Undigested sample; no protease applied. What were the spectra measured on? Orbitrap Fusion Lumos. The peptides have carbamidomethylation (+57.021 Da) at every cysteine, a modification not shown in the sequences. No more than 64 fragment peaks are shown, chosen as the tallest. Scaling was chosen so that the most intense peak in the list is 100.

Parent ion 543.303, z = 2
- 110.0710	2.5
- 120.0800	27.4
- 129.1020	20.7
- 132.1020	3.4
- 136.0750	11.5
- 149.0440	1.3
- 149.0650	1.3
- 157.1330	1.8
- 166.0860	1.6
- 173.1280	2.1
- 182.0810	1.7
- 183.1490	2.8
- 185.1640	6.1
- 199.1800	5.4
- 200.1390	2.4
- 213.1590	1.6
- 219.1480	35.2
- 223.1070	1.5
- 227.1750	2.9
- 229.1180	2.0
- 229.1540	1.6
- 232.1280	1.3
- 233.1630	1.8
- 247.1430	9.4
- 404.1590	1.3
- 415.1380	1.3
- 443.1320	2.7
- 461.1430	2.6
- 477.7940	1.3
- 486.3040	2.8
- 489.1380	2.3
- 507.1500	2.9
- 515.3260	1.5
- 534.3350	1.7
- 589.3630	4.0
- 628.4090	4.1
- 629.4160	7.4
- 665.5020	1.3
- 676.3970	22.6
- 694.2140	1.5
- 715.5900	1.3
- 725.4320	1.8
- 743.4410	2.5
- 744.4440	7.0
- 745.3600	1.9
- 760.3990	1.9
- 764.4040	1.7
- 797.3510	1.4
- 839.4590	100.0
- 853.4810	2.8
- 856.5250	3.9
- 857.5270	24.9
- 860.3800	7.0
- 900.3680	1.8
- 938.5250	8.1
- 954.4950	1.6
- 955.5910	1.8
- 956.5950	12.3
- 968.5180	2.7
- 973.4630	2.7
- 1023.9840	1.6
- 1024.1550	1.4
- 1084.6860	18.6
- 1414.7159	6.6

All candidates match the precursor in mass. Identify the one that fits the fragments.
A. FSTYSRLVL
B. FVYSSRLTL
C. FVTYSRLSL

B, i.e. FVYSSRLTL.

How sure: very high
Assigned peaks:
| m/z | ion |
|---|---|
| 132.1020 | y1 +L |
| 589.3630 | y5 |
| 676.3970 | y6 +S |
| 839.4590 | y7 +Y |
| 938.5250 | y8 +V |
| 247.1430 | b2 +FV |
| 954.4950 | b8 |
| 219.1480 | a2 |
| 120.0800 | immonium F |
| 136.0750 | immonium Y |